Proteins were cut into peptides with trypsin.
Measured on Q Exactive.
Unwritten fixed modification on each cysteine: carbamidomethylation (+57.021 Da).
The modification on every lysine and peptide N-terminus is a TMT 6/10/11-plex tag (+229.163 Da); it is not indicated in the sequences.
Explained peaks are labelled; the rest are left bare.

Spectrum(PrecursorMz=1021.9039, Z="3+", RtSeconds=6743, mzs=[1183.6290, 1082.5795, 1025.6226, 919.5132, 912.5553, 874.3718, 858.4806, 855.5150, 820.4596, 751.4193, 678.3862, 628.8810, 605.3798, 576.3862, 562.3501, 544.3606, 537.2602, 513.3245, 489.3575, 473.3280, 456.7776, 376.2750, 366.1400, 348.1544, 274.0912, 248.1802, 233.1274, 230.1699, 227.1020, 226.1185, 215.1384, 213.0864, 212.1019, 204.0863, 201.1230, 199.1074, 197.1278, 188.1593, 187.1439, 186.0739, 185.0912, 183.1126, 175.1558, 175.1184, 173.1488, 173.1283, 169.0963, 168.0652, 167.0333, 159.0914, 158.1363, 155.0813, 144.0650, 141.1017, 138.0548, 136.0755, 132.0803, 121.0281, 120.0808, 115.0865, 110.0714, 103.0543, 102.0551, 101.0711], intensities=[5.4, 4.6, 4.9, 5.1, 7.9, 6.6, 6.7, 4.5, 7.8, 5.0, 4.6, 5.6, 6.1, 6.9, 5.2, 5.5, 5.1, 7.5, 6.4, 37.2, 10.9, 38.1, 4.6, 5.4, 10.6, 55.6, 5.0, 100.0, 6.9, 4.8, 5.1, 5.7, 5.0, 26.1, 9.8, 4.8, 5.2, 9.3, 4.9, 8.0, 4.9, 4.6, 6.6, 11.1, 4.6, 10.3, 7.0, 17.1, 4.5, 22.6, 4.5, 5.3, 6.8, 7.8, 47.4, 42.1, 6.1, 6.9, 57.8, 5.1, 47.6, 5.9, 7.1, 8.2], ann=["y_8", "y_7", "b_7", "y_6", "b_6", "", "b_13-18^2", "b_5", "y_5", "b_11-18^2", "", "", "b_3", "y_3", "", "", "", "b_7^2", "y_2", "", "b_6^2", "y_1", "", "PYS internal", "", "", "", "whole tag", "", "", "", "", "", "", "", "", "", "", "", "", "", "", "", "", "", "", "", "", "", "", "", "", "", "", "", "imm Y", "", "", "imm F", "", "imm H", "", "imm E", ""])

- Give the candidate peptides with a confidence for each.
  LVYHLGLPYSFLTFTYVEDSIK
ID confidence: very strong

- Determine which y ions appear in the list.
  y1, y2, y3, y5, y6, y7 and y8.

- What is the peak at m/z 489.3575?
  The peak at m/z 489.3575 is the ion y_2, which here means the last 2 residues (IK), charge 1+.

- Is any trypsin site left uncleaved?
  No site was missed.